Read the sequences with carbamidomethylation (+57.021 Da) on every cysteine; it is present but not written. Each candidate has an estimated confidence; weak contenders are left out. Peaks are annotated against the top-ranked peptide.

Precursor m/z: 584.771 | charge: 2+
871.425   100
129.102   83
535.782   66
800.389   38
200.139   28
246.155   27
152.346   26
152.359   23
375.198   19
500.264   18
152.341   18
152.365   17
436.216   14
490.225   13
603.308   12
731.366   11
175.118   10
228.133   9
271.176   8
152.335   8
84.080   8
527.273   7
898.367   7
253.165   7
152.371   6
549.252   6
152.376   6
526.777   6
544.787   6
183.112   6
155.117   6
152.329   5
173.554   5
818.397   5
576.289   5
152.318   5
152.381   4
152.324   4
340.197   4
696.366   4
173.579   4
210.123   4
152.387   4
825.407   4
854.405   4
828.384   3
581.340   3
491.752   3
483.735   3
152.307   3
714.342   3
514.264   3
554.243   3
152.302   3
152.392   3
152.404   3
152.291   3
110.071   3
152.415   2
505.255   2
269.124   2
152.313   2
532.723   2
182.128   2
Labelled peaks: imm K-17 = 84.080; y1 = 175.118; b2-18 = 182.128; b2-17 = 183.112; b2 = 200.139; y2 = 246.155; b3-18 = 253.165; b3 = 271.176; b4-98 = 340.197; y3 = 375.198; y8-98^2 = 436.216; y4 = 490.225; y9-98^2 = 500.264; p-98^2 = 535.782; y9^2 = 549.252; b6-98 = 581.340; y5 = 603.308; b7-98 = 696.366; y6-17 = 714.342; y6 = 731.366; y7-98 = 800.389; b8-98 = 825.407; y8-98 = 871.425; y7 = 898.367
Putative peptide: AKAS(ph)QLDEAR (99%)
Modifications: phosphorylation on S4
Formula: C44H78N15O20P
Matched intensity: 57%
Bonds covered: 9 of 9
Observed mass: 1167.527 Da

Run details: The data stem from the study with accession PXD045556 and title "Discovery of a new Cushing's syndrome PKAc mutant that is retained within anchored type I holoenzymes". Species in the dataset: Escherichia coli and Homo sapiens. The sample: material: purified recombinant PKA catalytic subunit; genotype: PKAc W196G; method: nano-LC C18, Orbitrap Fusion, HCD DDA.